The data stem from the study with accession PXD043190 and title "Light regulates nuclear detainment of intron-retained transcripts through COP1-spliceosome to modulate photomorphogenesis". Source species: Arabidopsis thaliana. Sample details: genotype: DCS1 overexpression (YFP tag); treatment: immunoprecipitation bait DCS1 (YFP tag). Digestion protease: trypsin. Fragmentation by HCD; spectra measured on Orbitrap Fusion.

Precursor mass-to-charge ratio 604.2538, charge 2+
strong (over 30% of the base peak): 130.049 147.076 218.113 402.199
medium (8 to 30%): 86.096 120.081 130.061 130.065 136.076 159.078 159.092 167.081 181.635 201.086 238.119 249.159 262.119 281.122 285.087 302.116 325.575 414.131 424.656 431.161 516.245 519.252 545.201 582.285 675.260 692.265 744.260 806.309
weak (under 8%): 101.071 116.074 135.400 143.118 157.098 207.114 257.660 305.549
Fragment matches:
| m/z | ion |
|---|---|
| 147.076 | y1 +Q |
| 218.113 | y2 +A |
| 402.199 | y4 +PS |
| 516.245 | y5 +N |
| 302.116 | b2 +WD |
| 431.161 | b3 +E |
| 545.201 | b4 +N |
| 692.265 | b5 +F |
| 806.309 | b6 +N |
| 130.049 | y1-NH3 |
| 201.086 | y2-NH3 |
| 159.078 | SA internal |
| 262.119 | NF internal |
| 101.071 | imm Q |
| 120.081 | imm F |
| 159.092 | imm W |
Best candidate: WDENFNPSAQ - 99%
Chemical formula: C53H70N14O19 | Calculated mass: 1206.4942 Da | Explained intensity: 63% | Backbone bonds with an ion: 7 of 9 | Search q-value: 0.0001 | Neutral mass: 1206.493 Da | Termini: one end was not made by the enzyme | Order not fixed by the main ion series: W1-D2, P7-S8